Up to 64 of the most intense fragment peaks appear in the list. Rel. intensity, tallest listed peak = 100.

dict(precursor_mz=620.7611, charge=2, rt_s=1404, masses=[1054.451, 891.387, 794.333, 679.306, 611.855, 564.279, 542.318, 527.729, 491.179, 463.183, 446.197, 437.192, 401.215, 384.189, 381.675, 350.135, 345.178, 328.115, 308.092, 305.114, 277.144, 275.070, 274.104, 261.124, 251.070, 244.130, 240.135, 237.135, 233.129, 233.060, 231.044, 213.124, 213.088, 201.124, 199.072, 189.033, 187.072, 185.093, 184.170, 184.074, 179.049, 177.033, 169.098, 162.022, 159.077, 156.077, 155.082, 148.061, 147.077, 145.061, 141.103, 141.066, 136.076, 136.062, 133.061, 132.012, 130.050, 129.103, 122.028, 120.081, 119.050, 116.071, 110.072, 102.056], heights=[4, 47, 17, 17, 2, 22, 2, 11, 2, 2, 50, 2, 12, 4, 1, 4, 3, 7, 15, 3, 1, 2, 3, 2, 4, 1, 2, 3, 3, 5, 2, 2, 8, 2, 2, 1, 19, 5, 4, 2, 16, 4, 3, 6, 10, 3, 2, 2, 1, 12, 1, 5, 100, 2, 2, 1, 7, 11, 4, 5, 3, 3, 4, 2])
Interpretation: GEYPDDYPRE (confidence 99%)
PTMs: none; Elemental formula: C54H73N13O21; Precursor mass error: +2.6 ppm; Bond coverage: 7 of 9; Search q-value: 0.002; Protein: Calponin-3 (Cnn3, Q9DAW9); Position in protein: 310-319; Measured neutral mass: 1239.508 Da
Assigned peaks: {"102.056": "immonium E", "130.050": "y1-H2O", "136.076": "immonium Y", "148.061": "y1", "159.077": "a2", "185.093": "int PD-CO", "187.072": "b2", "213.088": "int PD", "233.129": "int YP-CO", "261.124": "int YP", "328.115": "int PDD", "350.135": "b3", "384.189": "y3-NH3", "401.215": "y3", "437.192": "y7-H2O++", "446.197": "y7++", "491.179": "int YPDD", "527.729": "y8++", "564.279": "y4", "679.306": "y5", "794.333": "y6", "891.387": "y7", "1054.451": "y8"}

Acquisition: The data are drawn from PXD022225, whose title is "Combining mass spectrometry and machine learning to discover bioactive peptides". Material from Mus musculus was analysed. Sample details: material: liver; strain: C57BL/KS; genotype: Lepr db/+; health: lean control; time: age 15 weeks. Take into account that no protease digestion was applied to these peptides. Precursors were fragmented using HCD.